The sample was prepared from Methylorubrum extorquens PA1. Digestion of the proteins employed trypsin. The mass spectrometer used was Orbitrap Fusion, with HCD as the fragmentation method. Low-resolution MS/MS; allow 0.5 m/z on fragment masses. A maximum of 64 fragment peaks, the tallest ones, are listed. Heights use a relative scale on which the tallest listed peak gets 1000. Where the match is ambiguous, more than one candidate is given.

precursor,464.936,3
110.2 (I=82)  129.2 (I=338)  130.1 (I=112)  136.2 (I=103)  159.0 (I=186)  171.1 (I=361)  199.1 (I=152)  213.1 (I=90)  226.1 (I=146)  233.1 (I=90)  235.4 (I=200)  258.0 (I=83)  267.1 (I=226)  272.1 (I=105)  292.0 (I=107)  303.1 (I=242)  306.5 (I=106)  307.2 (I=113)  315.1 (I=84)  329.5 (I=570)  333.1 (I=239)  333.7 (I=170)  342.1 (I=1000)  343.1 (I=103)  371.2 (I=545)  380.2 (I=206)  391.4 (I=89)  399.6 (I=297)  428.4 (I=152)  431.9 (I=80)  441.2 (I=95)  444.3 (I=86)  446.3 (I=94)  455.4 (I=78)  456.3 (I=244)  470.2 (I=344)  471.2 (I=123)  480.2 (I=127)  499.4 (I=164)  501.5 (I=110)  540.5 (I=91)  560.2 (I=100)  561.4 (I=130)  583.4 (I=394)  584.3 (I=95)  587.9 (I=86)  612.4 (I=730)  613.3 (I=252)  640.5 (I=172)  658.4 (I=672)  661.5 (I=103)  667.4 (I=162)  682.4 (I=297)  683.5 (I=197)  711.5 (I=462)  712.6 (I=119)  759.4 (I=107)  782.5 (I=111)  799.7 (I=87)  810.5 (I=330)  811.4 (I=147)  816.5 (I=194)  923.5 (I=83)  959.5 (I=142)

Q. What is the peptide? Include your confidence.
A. LLRNDVVIHEGK
Chance of being right: 99%

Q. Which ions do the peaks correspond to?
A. 470.2 = y(4) | 583.4 = y(5) | 682.4 = y(6) | 342.1 = y(6)++ | 391.4 = y(7)++ | 640.5 = y(11)++ | 612.4 = b(5) | 711.5 = b(6) | 810.5 = b(7) | 923.5 = b(8) | 129.2 = y(1)-H2O | 315.1 = y(3)-H2O | 471.2 = y(4) isotope | 584.3 = y(5) isotope | 613.3 = b(5) isotope | 712.6 = b(6) isotope | 811.4 = b(7) isotope